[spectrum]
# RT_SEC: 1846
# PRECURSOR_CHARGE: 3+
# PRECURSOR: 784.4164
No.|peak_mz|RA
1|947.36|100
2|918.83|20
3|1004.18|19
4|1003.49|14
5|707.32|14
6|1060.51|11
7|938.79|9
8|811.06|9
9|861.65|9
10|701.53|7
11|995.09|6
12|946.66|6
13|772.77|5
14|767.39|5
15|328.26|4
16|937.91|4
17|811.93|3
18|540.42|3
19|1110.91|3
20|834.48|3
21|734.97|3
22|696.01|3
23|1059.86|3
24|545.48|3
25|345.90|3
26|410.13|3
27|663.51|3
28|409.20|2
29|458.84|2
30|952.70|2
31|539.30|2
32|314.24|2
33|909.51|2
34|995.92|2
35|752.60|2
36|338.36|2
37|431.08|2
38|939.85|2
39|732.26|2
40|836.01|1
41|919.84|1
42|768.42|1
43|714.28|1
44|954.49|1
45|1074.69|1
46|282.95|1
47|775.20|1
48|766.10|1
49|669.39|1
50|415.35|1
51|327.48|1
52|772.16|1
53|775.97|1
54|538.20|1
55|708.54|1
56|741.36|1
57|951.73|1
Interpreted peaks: y8 (834.48), y15^2 (767.39), y16^2 +S (811.06), y17^2 +T (861.65), y18^2 +N (918.83), y19^2 +G (947.36), y21^2 +LL (1060.51), y21^3 (707.32), y22^2 +T (1110.91), y19-NH3^2 (938.79), b3-H2O (328.26), b10 or y20^2 (1003.49)
Call: MTLLGNTSANITATKPMTASTVK (99%)
Mods: none
Formula: C99H175N27O34S2
Share of listed intensity explained: 63%
Backbone bonds with an ion: 8 of 22
From protein: MurNAc-LAA domain-containing protein (FXB42_04285, A0A5D0WT33)
Location: 655-677
Taxon: Acetobacterium wieringae
Observed mass: 2350.227 Da
Residues the ladder does not order: A9-K15, P16-K23

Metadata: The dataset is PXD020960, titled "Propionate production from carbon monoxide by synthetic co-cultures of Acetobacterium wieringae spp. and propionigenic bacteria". The study's record names Acetobacterium wieringae and Anaerotignum neopropionicum DSM 3847. Sample conditions: strain: Acetobacterium wieringae strain JM + Anaerotignum neopropionicum DSM 3847; material: cell pellet; treatment: carbon monoxide with 20 mM acetate; medium: basal medium with 1 mM formate, 0.1 g/L yeast extract, 20 mM acetate, CO/N2/CO2 (50:30:20) headspace; time: day 15; extract: SDS lysate, in-gel trypsin digest; fraction: gel slice 2. Enzyme: trypsin. Instrument: LTQ Orbitrap, CID. The fragment scans are low resolution (about ±0.5 m/z).